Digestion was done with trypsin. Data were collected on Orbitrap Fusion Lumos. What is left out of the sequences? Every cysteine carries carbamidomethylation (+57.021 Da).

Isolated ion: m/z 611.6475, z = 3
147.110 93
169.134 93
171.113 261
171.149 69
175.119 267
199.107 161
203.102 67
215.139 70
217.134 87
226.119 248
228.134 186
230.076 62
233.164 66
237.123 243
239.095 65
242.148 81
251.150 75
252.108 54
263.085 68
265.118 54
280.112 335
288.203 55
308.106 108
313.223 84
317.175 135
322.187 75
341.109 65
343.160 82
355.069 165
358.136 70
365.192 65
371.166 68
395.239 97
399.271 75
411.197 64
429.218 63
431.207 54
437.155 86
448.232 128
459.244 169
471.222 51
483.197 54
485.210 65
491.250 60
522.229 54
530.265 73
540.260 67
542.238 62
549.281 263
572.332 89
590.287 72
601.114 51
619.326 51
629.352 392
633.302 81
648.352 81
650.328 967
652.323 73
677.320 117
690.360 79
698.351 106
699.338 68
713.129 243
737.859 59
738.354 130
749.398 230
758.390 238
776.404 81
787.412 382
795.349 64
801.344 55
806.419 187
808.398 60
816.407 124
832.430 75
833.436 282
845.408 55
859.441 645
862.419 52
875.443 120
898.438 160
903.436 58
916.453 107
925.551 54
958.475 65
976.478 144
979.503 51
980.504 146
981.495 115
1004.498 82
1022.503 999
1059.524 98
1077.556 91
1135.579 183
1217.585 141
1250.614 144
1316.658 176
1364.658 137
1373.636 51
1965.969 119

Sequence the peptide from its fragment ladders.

The precursor has m/z 611.6475 and charge 3+, which gives a neutral mass of 1831.921 Da.

y series from the C-terminal end, starting value H2O + H+ (19.018):
y1 175.119: +156.101 = R
y2 322.187: +147.068 = F
y3 459.244: +137.057 = H
y4 572.332: +113.088 = L/I
y5 629.352: +57.020 = G
y6 758.390: +129.038 = E
y7 859.441: +101.051 = T
y8 1022.503: +163.062 = Y
y9 1135.579: +113.076 = L/I
y10 1250.614: +115.035 = D
y11 1364.658: +114.044 = N
From the final y ion to the full peptide (MH+): 468.27 = unidentified residues

From a start of one proton (1.007), the b ions read from the N-terminal end:
b2 171.113: +170.106 = a gap consistent with A + V, or G + L/I
b3 228.134: +57.021 = G
b 698.351: +470.217 = unidentified residues

Across the two ladders, b 228.134 to the complement of y 1364.658: 241.14 = a gap consistent with L/I + Q

Partial sequence: <gap 170.106>G<gap 241.14>NDLYTEGLHFR. Each L may be isoleucine.

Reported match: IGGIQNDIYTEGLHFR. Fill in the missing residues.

IG accounts for the 170.106 gap (calc. 170.106).
IQ accounts for the 241.14 gap (calc. 241.143).
Whole peptide: calculated 1831.922 Da, measured 1831.921.

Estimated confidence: very strong, 99%
Assignments:
y1	175.119
y2	322.187
y3	459.244
y4	572.332
y5	629.352
y6	758.390
y7	859.441
y8	1022.503
y9	1135.579
y10	1250.614
y11	1364.658
b2	171.113
b3	228.134
b7	698.351
y8-H2O	1004.498
y12-H2O++	737.859
y12-NH3++	738.354
int. NDI	343.160
int. QND	358.136
int. IQND	471.222